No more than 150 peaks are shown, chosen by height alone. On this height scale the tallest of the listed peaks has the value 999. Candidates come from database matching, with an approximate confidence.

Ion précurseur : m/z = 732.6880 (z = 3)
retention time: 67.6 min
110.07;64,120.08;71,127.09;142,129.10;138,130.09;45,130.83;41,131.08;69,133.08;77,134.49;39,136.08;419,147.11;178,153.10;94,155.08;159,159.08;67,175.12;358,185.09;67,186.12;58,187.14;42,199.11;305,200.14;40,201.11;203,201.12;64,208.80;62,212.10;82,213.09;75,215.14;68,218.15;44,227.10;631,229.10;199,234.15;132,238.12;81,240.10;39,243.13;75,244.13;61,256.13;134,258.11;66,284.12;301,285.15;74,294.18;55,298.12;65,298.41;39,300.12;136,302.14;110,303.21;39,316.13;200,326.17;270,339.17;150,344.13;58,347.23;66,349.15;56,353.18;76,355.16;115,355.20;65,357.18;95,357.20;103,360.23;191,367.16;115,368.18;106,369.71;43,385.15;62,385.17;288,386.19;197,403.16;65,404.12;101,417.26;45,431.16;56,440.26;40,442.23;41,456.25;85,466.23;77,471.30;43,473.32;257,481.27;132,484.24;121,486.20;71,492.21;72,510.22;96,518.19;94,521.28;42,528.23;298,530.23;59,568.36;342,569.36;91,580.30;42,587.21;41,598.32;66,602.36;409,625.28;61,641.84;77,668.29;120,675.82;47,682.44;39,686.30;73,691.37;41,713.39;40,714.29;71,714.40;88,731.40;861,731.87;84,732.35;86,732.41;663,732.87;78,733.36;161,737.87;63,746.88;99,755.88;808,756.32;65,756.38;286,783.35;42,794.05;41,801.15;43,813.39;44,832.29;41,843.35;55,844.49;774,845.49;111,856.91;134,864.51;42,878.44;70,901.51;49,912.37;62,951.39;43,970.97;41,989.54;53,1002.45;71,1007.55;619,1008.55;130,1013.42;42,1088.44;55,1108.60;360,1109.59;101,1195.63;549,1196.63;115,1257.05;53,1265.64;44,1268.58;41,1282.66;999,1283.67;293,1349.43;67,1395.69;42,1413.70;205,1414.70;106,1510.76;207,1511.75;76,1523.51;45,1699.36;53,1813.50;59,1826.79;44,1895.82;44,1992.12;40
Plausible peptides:
- TGPEVSDPMSSTYIEELGKR (prob. 99%)
PTMs: none
Molecular formula: C93H150N24O35S
Intensity explained: 64%
Peak labels:
ion	m/z
y11	1282.66
y13 2+	755.88
y7	844.49
internal-PE	227.10
y8	1007.55
y10	1195.63
immonium Y	136.08
y5	602.36
y9	1108.60
y1	175.12
internal-PE-CO	199.11
internal-GPE	284.12
internal-PEVSD	528.23
y11 13C	1283.67
b4	385.17
y13 2+ 13C	756.38
internal-PEV	326.17
y4	473.32
y13	1510.76
y12	1413.70
internal-PM-CO	201.11
internal-PMS	316.13
internal-PM	229.10
y3	360.23
internal-GP	155.08
internal-GP-CO	127.09
internal-SDP	300.12
b3	256.13
y15 2+	856.91
y8 13C	1008.55
b5	484.24
b7-H2O	668.29
b4-H2O	367.16
y10 13C	1196.63
y7 13C	845.49
internal-VSD	302.14
y12 13C	1414.70
y6-H2O 2+	357.20
y9 13C	1109.59
y13-H2O 2+	746.88
a4	357.18
a5	456.25
b3-H2O	238.12
y11 2+	641.84
b5-H2O	466.23
y13 13C	1511.75
internal-IE	243.13
internal-DP	213.09
b7	686.30
a2	131.08
internal-IE-CO	215.14
internal-DP-CO	185.09
b2	159.08
y10 2+	598.32
internal-PMS-H2O	298.12
internal-PMSS	403.16
internal-PEVSDP	625.28
internal-DPM	344.13
internal-GK	186.12
internal-SDPM	431.16
y8-H2O	989.54
y14 2+	813.39
y11-NH3	1265.64
y12-H2O	1395.69
b8	783.35
y17 2+	970.97
y6-H2O	713.39
y2	303.21

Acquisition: The sample was taken from Homo sapiens. Recorded for this sample: clinical group: histologically normal; time: adult; material: gallbladder; extract: basic reversed-phase peptide fractionation; method: basic reversed-phase fractionation, LTQ Orbitrap Elite; fraction: 06. For these spectra the fragmentation method was HCD.